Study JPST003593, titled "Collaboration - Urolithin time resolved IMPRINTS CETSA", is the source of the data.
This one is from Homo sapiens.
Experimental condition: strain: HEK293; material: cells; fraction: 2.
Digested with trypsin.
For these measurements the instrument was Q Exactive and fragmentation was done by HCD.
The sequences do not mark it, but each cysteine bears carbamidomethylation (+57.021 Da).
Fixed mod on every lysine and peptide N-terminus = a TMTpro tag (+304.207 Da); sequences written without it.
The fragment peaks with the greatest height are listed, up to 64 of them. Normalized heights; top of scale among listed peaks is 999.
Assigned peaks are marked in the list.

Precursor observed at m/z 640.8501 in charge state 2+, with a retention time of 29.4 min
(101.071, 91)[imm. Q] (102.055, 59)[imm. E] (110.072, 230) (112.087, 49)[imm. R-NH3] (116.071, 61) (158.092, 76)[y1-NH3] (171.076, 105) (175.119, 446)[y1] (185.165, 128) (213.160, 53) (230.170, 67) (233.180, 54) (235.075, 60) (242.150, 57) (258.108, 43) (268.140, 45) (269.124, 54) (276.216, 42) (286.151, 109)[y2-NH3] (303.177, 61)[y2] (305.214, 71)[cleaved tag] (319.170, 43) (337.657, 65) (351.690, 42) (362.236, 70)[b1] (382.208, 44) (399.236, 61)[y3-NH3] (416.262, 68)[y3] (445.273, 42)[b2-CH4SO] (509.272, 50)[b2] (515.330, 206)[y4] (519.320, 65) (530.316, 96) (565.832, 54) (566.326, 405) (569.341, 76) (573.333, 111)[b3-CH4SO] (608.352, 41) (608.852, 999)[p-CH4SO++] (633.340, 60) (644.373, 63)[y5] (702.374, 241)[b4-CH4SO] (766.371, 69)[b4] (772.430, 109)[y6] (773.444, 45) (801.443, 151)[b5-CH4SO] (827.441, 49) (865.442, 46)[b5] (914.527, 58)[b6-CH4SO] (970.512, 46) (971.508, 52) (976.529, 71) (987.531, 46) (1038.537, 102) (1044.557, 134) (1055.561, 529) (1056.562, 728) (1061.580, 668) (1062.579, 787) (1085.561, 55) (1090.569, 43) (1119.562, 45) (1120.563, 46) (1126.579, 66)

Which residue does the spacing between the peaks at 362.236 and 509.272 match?
Difference 147.036, in line with methionine (M) with oxidation (residue mass 147.035).

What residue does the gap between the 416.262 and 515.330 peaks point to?
For a gap of 99.068, the match is valine (V), with residue mass 99.068.

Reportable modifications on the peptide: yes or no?
Yes - oxidation on M2.

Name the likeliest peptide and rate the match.
1) GM(ox)QEVLQR, probability 99%

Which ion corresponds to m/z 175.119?
At m/z 175.119 the ion is y1, which denotes the last residue (R), charge 1+.